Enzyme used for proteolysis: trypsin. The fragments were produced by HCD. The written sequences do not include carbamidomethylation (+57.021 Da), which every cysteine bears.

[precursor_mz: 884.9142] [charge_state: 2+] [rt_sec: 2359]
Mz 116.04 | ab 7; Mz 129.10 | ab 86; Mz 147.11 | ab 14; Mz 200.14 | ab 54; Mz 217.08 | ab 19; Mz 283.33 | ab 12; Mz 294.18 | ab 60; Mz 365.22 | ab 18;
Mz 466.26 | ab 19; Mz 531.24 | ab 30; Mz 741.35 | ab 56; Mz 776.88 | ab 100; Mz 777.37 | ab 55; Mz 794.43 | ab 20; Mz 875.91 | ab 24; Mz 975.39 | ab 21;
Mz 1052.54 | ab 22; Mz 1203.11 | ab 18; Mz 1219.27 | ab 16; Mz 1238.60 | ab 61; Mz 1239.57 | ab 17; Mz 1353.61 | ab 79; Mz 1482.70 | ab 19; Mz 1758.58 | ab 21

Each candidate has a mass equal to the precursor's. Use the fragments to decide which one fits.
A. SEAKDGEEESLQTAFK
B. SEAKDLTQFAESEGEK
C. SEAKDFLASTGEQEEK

A
Counting the matched b and y ions gives 13 for A, 7 for B and 7 for C.

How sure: very high, 99%
Annotation: 129.10 -> y1-H2O | 147.11 -> y1 | 200.14 -> int. AK | 217.08 -> b2 | 294.18 -> y2 | 365.22 -> y3 | 466.26 -> y4 | 531.24 -> b5 | 741.35 -> y13^2 | 776.88 -> y14^2 | 794.43 -> y7 | 875.91 -> p-H2O^2 | 975.39 -> b9 | 1052.54 -> y9 | 1238.60 -> y11 | 1353.61 -> y12